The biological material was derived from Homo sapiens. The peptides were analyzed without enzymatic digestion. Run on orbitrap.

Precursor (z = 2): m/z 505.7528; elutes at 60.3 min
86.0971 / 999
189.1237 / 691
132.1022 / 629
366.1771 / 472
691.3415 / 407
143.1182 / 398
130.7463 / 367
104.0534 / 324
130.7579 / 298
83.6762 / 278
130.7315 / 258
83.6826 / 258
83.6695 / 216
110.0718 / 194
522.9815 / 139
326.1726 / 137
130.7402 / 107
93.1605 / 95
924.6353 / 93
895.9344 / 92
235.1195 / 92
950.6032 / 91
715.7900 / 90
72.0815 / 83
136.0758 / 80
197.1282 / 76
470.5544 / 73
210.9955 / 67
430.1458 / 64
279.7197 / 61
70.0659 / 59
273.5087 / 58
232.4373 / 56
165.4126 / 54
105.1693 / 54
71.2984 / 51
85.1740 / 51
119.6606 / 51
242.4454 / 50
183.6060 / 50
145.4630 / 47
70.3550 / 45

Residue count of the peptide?
It contains 9 residues.

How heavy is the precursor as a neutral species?
The calculation (m/z − 1.00728) × 2 returns 1009.491 Da.

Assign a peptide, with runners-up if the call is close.
VEHPVEMGL - fairly confident

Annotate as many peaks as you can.
| m/z | ion |
|---|---|
| 70.0659 | imm(P) |
| 72.0815 | imm(V) |
| 86.0971 | imm(L/I) |
| 104.0534 | imm(M) |
| 110.0718 | imm(H) |
| 132.1022 | y1 |
| 189.1237 | y2 |
| 197.1282 | internal PV |
| 235.1195 | internal HP |
| 326.1726 | internal PVE |
| 366.1771 | b3 |
| 691.3415 | b6 |

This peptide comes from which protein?
Schlafen family member 11 (SLFN11, Q7Z7L1), residues 67 to 75.

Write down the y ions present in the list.
y1 and y2.

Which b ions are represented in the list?
b3 and b6.